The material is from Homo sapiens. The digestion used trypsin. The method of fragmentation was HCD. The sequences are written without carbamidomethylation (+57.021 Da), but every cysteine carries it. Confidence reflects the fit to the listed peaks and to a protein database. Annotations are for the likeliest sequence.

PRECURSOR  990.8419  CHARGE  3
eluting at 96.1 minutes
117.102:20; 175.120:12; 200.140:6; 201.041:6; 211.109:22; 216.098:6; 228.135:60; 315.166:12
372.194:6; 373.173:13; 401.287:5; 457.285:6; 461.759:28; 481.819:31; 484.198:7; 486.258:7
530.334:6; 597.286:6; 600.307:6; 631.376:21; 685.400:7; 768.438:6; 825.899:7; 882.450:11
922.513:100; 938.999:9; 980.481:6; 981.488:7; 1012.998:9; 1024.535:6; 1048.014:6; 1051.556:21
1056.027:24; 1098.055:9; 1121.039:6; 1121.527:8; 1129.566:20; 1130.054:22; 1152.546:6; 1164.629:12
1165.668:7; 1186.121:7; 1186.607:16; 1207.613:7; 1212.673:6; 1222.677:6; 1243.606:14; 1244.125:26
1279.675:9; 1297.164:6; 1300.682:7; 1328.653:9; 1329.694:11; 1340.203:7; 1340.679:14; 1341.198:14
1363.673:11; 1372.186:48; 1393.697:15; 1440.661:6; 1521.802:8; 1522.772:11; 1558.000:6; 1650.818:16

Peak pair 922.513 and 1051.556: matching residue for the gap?
The residue mass of glutamate (E) is 129.043, which matches the gap of 129.043.

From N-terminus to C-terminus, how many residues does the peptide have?
A total of 26 residues.

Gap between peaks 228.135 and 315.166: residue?
With a residue mass of 87.032, serine (S) matches the gap of 87.031.

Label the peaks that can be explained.
175.120 = y1; 200.140 = a2; 211.109 = b2-NH3; 216.098 = internal QS; 228.135 = b2; 315.166 = b3; 372.194 = b4; 373.173 = internal SGLD; 401.287 = y3; 461.759 = y8 2+; 530.334 = y4; 600.307 = b6; 631.376 = y5; 768.438 = y6; 825.899 = y14 2+; 882.450 = y15 2+; 922.513 = y8; 938.999 = y16 2+; 1051.556 = y9; 1056.027 = y18 2+; 1121.039 = y19-NH3 2+; 1129.566 = y19 2+; 1164.629 = y10; 1186.121 = y20 2+; 1207.613 = b11; 1243.606 = y21 2+; 1279.675 = y11; 1328.653 = y23 2+; 1363.673 = y24-NH3 2+; 1372.186 = y24 2+; 1393.697 = y12; 1650.818 = y14

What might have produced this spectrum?
VQSGLDLFSM(ox)LLEQNDLEPGHTELLR, 99%

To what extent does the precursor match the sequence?
Calculated m/z: 990.8341; error: +7.9 ppm.

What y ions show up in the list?
y1, y3, y4, y5, y6, y8, y9, y10, y11, y12, y14, y15, y16, y18, y19, y20, y21, y23 and y24.